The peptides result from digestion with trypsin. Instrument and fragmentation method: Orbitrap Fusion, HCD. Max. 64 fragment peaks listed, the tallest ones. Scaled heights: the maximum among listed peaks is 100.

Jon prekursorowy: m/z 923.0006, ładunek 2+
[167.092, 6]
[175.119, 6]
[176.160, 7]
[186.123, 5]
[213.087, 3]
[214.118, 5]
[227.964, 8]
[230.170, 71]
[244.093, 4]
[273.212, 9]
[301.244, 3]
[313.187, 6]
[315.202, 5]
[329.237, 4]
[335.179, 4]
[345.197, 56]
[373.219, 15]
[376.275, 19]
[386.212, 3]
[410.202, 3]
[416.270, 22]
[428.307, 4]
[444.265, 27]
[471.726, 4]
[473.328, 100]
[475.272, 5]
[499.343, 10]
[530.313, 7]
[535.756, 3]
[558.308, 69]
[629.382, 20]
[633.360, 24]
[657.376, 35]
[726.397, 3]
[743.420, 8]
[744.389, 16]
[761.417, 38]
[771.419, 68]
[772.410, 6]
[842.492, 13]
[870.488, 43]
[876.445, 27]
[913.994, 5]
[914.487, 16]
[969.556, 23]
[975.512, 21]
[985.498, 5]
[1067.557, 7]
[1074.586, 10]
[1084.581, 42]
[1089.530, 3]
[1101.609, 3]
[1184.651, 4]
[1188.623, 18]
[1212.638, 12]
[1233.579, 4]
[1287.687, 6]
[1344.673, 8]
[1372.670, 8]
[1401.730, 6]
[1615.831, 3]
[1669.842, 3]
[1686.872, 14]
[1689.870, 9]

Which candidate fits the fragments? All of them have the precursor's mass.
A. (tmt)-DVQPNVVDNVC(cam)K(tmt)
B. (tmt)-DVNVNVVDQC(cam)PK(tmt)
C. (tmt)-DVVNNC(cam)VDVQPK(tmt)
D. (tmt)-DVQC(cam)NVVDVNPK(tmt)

Answer B: (tmt)-DVNVNVVDQC(cam)PK(tmt). The b and y ion matches total 4 for A, 20 for B, 10 for C and 6 for D.

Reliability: very strong
Explained peaks:
  376.275 y1
  473.328 y2
  633.360 y3
  761.417 y4
  876.445 y5
  975.512 y6
  1074.586 y7
  1188.623 y8
  1287.687 y9
  1401.730 y10
  345.197 b1
  444.265 b2
  558.308 b3
  657.376 b4
  771.419 b5
  870.488 b6
  969.556 b7
  1084.581 b8
  1212.638 b9
  1372.670 b10
  744.389 y4-NH3
  1067.557 b8-NH3
  416.270 a2
  530.313 a3
  629.382 a4
  743.420 a5
  842.492 a6
  1184.651 a9
  1344.673 a10
  913.994 parent-H2O++
  914.487 parent-NH3++
  186.123 int. VN-CO
  214.118 int. VN
  244.093 int. DQ
  313.187 int. VNV
  230.170 cleaved tag